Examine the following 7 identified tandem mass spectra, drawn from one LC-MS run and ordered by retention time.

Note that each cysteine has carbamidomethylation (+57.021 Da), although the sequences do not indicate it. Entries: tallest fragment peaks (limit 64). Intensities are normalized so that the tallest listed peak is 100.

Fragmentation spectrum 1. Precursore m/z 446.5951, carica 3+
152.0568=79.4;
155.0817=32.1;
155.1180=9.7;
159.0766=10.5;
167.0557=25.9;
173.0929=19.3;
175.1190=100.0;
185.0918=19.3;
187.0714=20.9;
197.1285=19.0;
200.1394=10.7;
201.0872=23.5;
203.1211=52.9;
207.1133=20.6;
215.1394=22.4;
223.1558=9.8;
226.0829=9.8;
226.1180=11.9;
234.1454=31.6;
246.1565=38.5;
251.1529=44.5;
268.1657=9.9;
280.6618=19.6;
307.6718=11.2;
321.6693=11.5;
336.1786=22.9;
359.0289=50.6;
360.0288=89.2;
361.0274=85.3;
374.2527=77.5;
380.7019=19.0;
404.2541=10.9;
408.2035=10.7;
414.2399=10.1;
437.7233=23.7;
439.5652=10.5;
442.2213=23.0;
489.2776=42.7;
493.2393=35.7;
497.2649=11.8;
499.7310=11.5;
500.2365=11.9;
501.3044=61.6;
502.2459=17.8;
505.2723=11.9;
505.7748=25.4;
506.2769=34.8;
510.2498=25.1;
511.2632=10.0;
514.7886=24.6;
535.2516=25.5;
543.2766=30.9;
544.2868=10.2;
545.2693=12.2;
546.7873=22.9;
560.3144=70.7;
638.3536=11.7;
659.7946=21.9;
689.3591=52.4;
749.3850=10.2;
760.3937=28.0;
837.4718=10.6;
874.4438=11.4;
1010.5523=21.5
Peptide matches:
  KAKPFQHPGLSK (confidence 0.90)
Fragment ions:
200.1394  b_2
234.1454  y_2
251.1529  y_5++
404.2541  y_4
497.2649  y_9-NH3++
501.3044  y_5
505.7748  y_9++
638.3536  y_6
749.3850  y_7-NH3
837.4718  b_7
1010.5523  y_9

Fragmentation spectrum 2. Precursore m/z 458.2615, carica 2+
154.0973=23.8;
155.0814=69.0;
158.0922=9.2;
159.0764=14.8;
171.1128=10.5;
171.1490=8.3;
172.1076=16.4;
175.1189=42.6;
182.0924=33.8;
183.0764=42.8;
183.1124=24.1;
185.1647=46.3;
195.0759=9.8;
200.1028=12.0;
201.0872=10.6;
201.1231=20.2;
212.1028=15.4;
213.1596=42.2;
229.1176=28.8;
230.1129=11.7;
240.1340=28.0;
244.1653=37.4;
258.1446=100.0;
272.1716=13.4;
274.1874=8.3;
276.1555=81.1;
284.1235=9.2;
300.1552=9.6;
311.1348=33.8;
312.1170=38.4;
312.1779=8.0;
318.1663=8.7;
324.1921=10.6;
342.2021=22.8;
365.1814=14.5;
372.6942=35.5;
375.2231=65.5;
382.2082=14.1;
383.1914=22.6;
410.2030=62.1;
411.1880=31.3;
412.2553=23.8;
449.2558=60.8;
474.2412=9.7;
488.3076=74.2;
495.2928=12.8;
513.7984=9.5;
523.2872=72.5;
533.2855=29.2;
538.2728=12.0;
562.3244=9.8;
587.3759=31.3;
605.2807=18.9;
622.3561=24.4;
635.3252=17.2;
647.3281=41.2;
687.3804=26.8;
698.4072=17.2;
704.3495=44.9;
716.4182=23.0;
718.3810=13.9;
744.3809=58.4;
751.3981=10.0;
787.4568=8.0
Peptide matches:
  QAEVLVEK (confidence 0.99)
Fragment ions:
172.1076  a_2
182.0924  b_2-H2O
183.0764  b_2-NH3
185.1647  internal VL-CO
200.1028  b_2
201.0872  internal AE
201.1231  internal EV-CO
213.1596  internal VL
229.1176  internal EV
258.1446  y_2-H2O
276.1555  y_2
300.1552  internal AEV
311.1348  b_3-H2O
312.1170  b_3-NH3
324.1921  internal EVL-H2O
342.2021  internal EVL
375.2231  y_3
410.2030  b_4-H2O
411.1880  b_4-NH3
449.2558  precursor-H2O++
488.3076  y_4
523.2872  b_5-H2O
587.3759  y_5
622.3561  b_6-H2O
698.4072  y_6-H2O
716.4182  y_6
751.3981  b_7-H2O
787.4568  y_7
Probable second peptide in the scan: AVPNCVVR (2+, m/z 457.75): b_2 171.1128, y_1 175.1189, y_2 274.1874, b_4 382.2082, y_4 533.2855, y_5 647.3281, y_6 744.3809

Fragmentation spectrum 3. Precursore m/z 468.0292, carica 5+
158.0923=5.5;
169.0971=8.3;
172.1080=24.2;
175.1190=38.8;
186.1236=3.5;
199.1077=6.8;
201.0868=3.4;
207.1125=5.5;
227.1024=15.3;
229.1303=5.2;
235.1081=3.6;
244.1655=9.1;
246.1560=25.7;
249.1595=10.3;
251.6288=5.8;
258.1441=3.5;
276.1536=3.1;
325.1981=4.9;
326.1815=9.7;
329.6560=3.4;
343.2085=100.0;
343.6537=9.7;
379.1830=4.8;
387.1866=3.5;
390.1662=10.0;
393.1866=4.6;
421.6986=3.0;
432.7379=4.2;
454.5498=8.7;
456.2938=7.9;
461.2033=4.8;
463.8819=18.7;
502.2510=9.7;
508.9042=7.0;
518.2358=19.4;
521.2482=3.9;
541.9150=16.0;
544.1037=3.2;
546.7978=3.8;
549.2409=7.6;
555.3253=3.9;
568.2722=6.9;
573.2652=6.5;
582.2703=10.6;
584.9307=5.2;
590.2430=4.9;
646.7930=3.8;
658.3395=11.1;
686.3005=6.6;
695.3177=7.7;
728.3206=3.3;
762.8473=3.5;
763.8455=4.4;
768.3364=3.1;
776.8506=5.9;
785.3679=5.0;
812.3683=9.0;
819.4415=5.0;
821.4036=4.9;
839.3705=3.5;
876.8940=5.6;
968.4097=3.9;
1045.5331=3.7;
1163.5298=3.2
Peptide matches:
  GAPAENHHVGPSHPEYAELPAR (confidence 0.90)
Fragment ions:
158.0923  y_1-NH3
169.0971  internal AP
172.1080  y_3++
175.1190  y_1
199.1077  internal PE-CO
201.0868  internal AE
207.1125  internal YA-CO
227.1024  internal PE
229.1303  y_2-NH3
235.1081  internal YA
246.1560  y_2
325.1981  y_3-H2O
326.1815  y_3-NH3
343.2085  y_3
390.1662  internal PEY
456.2938  y_4
461.2033  internal PEYA
549.2409  internal PAENH
590.2430  internal PEYAE
686.3005  internal PAENHH
819.4415  y_7
821.4036  y_15-H2O++
1045.5331  y_9

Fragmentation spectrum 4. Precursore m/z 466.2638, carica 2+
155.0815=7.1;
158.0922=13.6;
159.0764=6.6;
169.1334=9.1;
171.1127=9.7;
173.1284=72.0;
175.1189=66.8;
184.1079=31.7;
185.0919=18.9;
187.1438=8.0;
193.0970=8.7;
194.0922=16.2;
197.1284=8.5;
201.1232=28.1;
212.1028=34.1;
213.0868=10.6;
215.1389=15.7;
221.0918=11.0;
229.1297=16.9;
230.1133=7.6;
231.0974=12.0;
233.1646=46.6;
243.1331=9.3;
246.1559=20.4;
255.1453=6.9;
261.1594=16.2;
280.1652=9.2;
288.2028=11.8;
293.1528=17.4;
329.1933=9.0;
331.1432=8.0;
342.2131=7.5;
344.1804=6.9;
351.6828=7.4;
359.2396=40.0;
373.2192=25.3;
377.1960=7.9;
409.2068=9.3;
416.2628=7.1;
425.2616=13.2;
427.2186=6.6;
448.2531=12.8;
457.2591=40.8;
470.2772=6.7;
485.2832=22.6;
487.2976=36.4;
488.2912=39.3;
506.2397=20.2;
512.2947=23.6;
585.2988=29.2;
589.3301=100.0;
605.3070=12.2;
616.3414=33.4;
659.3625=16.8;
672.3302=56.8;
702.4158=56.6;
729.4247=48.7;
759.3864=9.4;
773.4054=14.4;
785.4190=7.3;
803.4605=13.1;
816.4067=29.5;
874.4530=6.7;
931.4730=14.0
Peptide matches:
  QTITELAR (confidence 0.99)
Fragment ions:
158.0922  y_1-NH3
175.1189  y_1
212.1028  b_2-H2O
213.0868  b_2-NH3
229.1297  y_2-NH3
230.1133  b_2
246.1559  y_2
342.2131  y_3-NH3
344.1804  internal ITE
359.2396  y_3
427.2186  b_4-NH3
457.2591  precursor-H2O++
589.3301  y_5
702.4158  y_6
803.4605  y_7
Probable second peptide in the scan: TVIEAAVAR (2+, m/z 465.27): b_2 201.1232, y_4 416.2628, y_5 487.2976, y_6 616.3414, y_7 729.4247

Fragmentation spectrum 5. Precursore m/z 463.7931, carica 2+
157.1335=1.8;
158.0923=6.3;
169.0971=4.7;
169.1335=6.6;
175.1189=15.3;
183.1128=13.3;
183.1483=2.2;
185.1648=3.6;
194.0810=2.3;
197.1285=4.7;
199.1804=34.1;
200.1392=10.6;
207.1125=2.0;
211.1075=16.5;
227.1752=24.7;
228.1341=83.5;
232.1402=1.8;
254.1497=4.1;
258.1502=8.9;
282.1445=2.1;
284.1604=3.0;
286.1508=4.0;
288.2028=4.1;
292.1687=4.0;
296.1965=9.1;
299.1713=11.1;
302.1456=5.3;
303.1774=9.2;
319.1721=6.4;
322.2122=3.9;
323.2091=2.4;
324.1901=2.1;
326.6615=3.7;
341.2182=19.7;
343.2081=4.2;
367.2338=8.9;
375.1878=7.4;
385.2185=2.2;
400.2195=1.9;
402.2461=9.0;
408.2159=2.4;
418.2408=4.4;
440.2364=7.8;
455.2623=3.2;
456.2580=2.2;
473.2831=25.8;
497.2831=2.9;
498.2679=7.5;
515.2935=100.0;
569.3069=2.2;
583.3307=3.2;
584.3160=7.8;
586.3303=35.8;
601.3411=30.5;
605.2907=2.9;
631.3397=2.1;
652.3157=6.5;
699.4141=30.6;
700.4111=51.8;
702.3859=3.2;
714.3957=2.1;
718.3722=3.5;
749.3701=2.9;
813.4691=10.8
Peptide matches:
  LLVQAVGAR (confidence 0.99)
Fragment ions:
158.0923  y_1-NH3
175.1189  y_1
199.1804  a_2
227.1752  b_2
286.1508  y_3-NH3
299.1713  internal VQA
303.1774  y_3
385.2185  y_4-NH3
402.2461  y_4
456.2580  y_5-NH3
473.2831  y_5
584.3160  y_6-NH3
601.3411  y_6
700.4111  y_7
Probable second peptide in the scan: LNLAPVSGR (2+, m/z 463.77): b_2 228.1341, y_2 232.1402, y_3 319.1721, b_3 341.2182, y_4 418.2408, y_5 515.2935, y_6 586.3303, y_7 699.4141

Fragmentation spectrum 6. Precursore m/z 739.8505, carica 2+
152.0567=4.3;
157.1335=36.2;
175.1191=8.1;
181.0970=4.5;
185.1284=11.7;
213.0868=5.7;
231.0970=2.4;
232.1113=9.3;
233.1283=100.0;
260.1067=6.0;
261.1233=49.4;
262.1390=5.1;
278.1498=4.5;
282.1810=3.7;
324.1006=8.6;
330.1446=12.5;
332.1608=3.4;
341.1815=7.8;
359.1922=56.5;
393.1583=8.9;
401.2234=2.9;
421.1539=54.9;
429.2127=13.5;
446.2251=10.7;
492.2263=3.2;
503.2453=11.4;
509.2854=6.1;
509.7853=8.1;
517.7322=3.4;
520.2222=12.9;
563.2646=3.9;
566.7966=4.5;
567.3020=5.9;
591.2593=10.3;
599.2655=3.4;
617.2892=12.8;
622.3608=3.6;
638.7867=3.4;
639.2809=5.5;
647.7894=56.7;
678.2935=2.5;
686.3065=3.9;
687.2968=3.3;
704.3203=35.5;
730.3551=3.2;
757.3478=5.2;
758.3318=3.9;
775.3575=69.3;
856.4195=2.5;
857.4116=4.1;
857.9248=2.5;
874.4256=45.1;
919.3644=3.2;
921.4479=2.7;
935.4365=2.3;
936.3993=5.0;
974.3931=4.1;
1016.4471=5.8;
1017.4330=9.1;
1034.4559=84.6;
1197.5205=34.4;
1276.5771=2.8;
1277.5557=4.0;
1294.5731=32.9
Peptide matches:
  ALPYCVASNGSPDK (confidence 0.99)
Fragment ions:
157.1335  a_2
185.1284  b_2
213.0868  internal PD
232.1113  internal CV-CO
233.1283  internal PY-CO
260.1067  internal CV
261.1233  internal PY
262.1390  y_2
282.1810  b_3
324.1006  internal YC
341.1815  y_3-H2O
359.1922  y_3
421.1539  internal PYC
446.2251  y_4
503.2453  y_5
517.7322  y_10++
520.2222  internal PYCV
591.2593  internal PYCVA
599.2655  y_11++
617.2892  y_6
638.7867  y_12-H2O++
639.2809  y_12-NH3++
647.7894  y_12++
678.2935  internal PYCVAS
686.3065  y_7-H2O
687.2968  y_7-NH3
704.3203  y_7
757.3478  y_8-H2O
758.3318  y_8-NH3
775.3575  y_8
856.4195  y_9-H2O
874.4256  y_9
1016.4471  b_10-NH3
1017.4330  y_10-NH3
1034.4559  y_10
1197.5205  y_11
1277.5557  y_12-NH3
1294.5731  y_12

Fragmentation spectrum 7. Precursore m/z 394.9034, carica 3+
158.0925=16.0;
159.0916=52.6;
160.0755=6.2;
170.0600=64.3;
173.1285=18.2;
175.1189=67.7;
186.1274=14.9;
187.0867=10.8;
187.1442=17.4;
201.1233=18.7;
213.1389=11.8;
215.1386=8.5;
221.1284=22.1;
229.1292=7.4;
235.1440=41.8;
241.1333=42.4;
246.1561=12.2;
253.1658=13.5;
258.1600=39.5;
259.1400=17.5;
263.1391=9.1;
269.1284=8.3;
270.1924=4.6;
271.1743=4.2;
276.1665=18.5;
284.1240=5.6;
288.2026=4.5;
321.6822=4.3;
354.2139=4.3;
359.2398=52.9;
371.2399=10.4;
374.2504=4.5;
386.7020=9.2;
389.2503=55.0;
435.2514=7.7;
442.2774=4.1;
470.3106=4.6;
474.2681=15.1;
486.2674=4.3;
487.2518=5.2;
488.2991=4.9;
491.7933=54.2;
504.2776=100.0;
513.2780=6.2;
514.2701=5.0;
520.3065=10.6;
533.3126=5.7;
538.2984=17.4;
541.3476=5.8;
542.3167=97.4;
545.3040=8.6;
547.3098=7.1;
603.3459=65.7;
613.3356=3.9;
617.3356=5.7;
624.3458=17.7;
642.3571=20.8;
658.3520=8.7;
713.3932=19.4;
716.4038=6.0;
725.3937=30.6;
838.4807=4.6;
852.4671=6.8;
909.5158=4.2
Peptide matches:
  VTLRAPADLAR (confidence 0.99)
Fragment ions:
158.0925  y_1-NH3
173.1285  a_2
175.1189  y_1
201.1233  b_2
229.1292  y_2-NH3
246.1561  y_2
271.1743  b_5++
284.1240  internal PAD
321.6822  y_6++
359.2398  y_3
371.2399  internal TLR
435.2514  y_8++
442.2774  internal TLRA
470.3106  b_4
474.2681  y_4
491.7933  y_9++
533.3126  y_10-H2O++
541.3476  b_5
542.3167  y_10++
545.3040  y_5
624.3458  y_6-H2O
642.3571  y_6
713.3932  y_7
852.4671  y_8-NH3

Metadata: Organisms in this study: Alteromonas macleodii and Ruegeria pomeroyi DSS-3. Experimental condition: strain: DSS-3; material: cells; medium: glucose + acetate. Digestion protease: trypsin. Run on Orbitrap Fusion.